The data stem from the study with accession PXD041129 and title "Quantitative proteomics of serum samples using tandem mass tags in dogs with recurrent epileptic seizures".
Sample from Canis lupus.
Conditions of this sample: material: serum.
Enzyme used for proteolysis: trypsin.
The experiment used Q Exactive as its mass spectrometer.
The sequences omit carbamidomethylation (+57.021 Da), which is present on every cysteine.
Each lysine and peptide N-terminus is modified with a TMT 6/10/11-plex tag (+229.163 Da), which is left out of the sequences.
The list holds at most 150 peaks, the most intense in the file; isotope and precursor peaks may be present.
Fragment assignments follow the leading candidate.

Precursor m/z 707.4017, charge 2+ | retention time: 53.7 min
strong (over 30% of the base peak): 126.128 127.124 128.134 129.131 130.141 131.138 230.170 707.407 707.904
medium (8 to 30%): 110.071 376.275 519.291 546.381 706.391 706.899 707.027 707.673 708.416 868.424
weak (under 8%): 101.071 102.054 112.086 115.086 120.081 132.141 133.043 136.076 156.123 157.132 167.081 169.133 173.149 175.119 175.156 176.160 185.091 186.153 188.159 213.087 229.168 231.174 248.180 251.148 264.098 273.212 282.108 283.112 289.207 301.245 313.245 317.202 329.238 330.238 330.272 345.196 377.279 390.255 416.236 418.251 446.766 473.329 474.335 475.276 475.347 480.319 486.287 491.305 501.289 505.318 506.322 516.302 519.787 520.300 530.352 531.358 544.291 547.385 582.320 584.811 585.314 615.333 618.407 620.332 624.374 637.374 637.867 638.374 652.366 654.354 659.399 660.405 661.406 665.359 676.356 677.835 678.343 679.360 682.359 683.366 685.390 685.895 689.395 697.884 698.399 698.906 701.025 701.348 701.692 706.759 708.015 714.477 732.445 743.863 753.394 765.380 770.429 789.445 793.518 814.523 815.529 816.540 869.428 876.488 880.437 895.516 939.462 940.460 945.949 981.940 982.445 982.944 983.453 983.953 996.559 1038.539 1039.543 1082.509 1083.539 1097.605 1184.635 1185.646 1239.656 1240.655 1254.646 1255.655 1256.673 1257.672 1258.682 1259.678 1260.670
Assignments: 102.054 [imm E]; 126.128 [reporter]; 127.124 [reporter]; 128.134 [reporter]; 129.131 [reporter]; 130.141 [reporter]; 131.138 [reporter]; 132.141 [reporter isotope]; 136.076 [imm Y]; 230.170 [tag ion]; 231.174 [tag ion isotope]; 289.207 [a1]; 317.202 [b1]; 376.275 [y1]; 377.279 [y1 isotope]; 390.255 [a2]; 418.251 [b2]; 475.347 [y2]; 546.381 [y3]; 547.385 [y3 isotope]; 698.399 [prec-H2O²⁺]; 698.906 [prec-H2O²⁺ isotope]; 707.407 [prec²⁺]; 707.904 [prec²⁺ isotope]; 868.424 [b6]; 869.428 [b6 isotope]; 939.462 [b7]; 940.460 [b7 isotope]; 996.559 [y7]; 1038.539 [b8]; 1039.543 [b8 isotope]; 1097.605 [y8]
Proposed peptides:
1. STSYAEAVK (prob. 95%)
Modified residues: only the fixed ones
Molecular formula: C57[13C]8H106N12[15N]2O20
Monoisotopic mass: 1412.7917 Da
Precursor error: -2.0 ppm
Matched intensity: 69%
Backbone bonds with an ion: 5 of 8
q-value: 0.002
Protein: Ig-like domain-containing protein (A0A8C0S7V2)
Taxon: Canis lupus
Measured neutral mass: 1412.789 Da
Termini: one end was not made by the enzyme